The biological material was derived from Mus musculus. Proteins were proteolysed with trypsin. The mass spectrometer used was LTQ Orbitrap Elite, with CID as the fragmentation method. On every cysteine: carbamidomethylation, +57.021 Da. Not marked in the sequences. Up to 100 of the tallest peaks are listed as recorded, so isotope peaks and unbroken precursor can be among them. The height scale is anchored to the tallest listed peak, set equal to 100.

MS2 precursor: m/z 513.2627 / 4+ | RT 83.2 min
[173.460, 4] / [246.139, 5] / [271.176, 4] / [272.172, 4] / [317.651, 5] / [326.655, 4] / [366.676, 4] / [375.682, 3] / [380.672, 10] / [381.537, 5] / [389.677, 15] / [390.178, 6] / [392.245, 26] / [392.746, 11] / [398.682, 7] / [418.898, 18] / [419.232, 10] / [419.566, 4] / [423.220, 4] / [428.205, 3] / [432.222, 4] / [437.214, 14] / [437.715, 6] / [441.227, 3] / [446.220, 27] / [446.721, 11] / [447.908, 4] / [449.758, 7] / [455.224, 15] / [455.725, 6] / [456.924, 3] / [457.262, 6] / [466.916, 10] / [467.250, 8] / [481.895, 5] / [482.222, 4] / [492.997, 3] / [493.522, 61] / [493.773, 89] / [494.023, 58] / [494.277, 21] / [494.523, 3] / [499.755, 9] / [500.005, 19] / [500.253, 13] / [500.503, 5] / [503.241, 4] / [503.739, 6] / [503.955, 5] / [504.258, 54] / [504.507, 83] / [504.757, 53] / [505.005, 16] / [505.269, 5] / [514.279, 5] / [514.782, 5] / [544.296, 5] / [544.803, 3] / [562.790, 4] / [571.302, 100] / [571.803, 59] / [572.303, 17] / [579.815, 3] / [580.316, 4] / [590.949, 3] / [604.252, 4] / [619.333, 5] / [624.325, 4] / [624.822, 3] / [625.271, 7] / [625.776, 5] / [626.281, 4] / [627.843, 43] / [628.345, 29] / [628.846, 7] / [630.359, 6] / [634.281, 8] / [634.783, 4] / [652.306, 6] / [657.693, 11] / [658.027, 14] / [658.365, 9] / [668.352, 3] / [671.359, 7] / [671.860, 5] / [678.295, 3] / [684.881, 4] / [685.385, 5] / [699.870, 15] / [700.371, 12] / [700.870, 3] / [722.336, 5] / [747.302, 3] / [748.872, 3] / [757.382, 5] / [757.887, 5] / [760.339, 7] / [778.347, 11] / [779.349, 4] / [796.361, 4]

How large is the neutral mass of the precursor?
2049.022 Da, the result of (m/z minus 1.00728) times 4.

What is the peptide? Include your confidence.
1) ERGPPDGSLNEDERLLPR [secure, 99%]

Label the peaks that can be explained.
571.302: y9^2, 571.803: y9^2 M+1, 627.843: y10^2, 628.345: y10^2 M+1, 446.220: b9-H2O^2, 392.245: y6^2, 418.898: y10^3, 572.303: y9^2 M+2, 699.870: y12^2, 389.677: b8-H2O^2, 455.224: b9^2, 700.371: y12^2 M+1, 446.721: b9-H2O^2 M+1, 778.347: b8-H2O, 392.746: y6^2 M+1, 419.232: y10^3 M+1, 466.916: y12^3, 467.250: y12^3 M+1, 634.281: b12^2, 398.682: b8^2, 628.846: y10^2 M+2, 671.359: y11^2, 625.271: b12-H2O^2, 449.758: y7^2, 455.725: b9^2 M+1, 390.178: b8-H2O^2 M+1, 652.306: b6, 503.739: b10-NH3^2, 671.860: y11^2 M+1, 317.651: b6-H2O^2, 505.269: y8-H2O^2, 757.887: y13^2 M+1, 619.333: y10-NH3^2, 757.382: y13^2, 625.776: b12-H2O^2 M+1, 503.241: b10-H2O^2, 626.281: b12-H2O^2 M+2, 562.790: y9-NH3^2, 634.783: b12^2 M+1, 779.349: b8-H2O M+1, 419.566: y10^3 M+2, 326.655: b6^2, 447.908: y11^3, 796.361: b8, 272.172: y2, 700.870: y12^2 M+2, 748.872: y13-NH3^2

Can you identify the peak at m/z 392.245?
Assignment for m/z 392.245: y6^2, i.e. the last 6 residues (ERLLPR), charge 2+.